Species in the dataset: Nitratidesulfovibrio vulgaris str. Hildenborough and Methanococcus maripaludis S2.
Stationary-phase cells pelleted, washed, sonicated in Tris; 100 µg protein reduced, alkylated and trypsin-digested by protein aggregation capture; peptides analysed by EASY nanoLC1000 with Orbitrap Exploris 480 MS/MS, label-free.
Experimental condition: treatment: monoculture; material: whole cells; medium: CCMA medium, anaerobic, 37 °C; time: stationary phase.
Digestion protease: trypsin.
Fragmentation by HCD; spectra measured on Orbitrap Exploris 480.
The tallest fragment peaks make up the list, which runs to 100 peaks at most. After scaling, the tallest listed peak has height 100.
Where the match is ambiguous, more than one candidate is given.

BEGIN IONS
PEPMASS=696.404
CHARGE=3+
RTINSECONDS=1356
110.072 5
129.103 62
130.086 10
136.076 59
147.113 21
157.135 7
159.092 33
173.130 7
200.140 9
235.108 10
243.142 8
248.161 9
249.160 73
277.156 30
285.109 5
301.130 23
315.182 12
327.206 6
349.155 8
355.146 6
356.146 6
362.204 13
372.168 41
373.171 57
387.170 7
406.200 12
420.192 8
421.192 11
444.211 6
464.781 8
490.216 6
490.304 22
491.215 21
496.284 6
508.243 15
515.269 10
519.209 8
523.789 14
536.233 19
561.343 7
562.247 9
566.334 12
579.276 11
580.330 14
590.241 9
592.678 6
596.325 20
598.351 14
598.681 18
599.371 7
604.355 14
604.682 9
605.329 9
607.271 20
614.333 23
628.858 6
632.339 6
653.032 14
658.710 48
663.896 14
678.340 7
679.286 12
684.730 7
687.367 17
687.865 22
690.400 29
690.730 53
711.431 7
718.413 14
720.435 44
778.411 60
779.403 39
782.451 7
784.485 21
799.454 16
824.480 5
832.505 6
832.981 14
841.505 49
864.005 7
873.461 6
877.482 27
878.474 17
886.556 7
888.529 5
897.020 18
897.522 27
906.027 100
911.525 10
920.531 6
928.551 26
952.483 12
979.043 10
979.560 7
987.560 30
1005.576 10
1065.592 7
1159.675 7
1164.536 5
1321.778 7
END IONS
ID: LYENKIERLPILDKNTK
Certainty: firm
Modifications: none | Chemical formula: C94H159N25O28 | Backbone bonds with an ion: 16 of 16 | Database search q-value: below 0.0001 | Source protein: Inosine-5'-monophosphate dehydrogenase (guaB, Q6M0Y5) | Residues: 180-196 | Residues the ladder does not order: none
Ion assignments: 906.027 is y15²⁺, 249.160 is a2, 129.103 is y1-H2O, 136.076 is imm Y, 690.730 is parent-NH3³⁺, 841.505 is y14²⁺, 658.710 is y16³⁺, 720.435 is y12²⁺, 987.560 is y16²⁺, 277.156 is b2, 690.400 is parent-H2O³⁺, 897.522 is y15-NH3²⁺, 928.551 is y8, 490.304 is y4, 147.113 is y1, 784.485 is y13²⁺, 897.020 is y15-H2O²⁺, 799.454 is b13²⁺, 604.355 is y15³⁺, 718.413 is y6, 663.896 is y11²⁺, 523.789 is b8²⁺, 580.330 is b9²⁺, 362.204 is y3, 406.200 is b3, 911.525 is y8-NH3, 515.269 is b8-NH3²⁺, 130.086 is y1-NH3, 979.043 is y16-NH3²⁺, 248.161 is y2, 605.329 is y5, 464.781 is y8²⁺, 711.431 is y12-H2O²⁺, 561.343 is y14³⁺, 599.371 is y10²⁺, 628.858 is b10²⁺, 832.505 is y14-H2O²⁺, 920.531 is b15²⁺
Likely co-fragmented peptide: EAWKVPANSYVK, 2+, precursor 696.37. Ions: 387.170 is b3, 614.333 is b5, 778.411 is y7, 877.482 is y8, 1005.576 is y9